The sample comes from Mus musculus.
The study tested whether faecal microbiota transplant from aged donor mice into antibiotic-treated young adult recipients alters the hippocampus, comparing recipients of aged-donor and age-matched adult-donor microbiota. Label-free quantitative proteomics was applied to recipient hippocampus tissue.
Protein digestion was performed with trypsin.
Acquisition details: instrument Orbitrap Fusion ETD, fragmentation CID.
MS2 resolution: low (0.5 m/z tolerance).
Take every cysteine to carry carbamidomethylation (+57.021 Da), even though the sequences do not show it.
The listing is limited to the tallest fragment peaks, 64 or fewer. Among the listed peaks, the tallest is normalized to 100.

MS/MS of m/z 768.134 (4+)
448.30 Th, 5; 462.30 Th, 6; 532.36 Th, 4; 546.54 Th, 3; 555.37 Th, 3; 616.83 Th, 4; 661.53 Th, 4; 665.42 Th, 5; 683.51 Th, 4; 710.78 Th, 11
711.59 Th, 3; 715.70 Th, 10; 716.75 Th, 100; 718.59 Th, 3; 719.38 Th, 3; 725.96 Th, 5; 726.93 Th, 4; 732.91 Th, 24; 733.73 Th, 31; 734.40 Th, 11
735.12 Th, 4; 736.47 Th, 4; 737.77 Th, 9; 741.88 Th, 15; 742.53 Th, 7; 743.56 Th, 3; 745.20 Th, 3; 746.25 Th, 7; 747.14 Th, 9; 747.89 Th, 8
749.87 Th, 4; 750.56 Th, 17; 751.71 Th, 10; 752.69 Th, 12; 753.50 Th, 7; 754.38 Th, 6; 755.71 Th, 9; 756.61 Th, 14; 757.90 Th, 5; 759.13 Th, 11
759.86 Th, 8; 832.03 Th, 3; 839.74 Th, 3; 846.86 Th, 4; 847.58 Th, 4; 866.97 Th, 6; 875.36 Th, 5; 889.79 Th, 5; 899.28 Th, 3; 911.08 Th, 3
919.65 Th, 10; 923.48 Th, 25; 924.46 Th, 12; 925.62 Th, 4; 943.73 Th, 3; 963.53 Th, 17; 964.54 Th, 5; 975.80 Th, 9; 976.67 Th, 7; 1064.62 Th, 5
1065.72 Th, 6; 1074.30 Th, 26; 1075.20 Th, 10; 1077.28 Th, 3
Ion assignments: y4 532.36 | y19^3 716.75 | y13^2 725.96 | y16^2 919.65 | b8 923.48 | b8 iso1 924.46 | y19^2 1074.30
Best match: (carb)-VHKEDDGVPVICQVEHPAVTGNLQTQR
Probability correct: 0.70
Other candidates: none close
Measured neutral mass: 3068.507 Da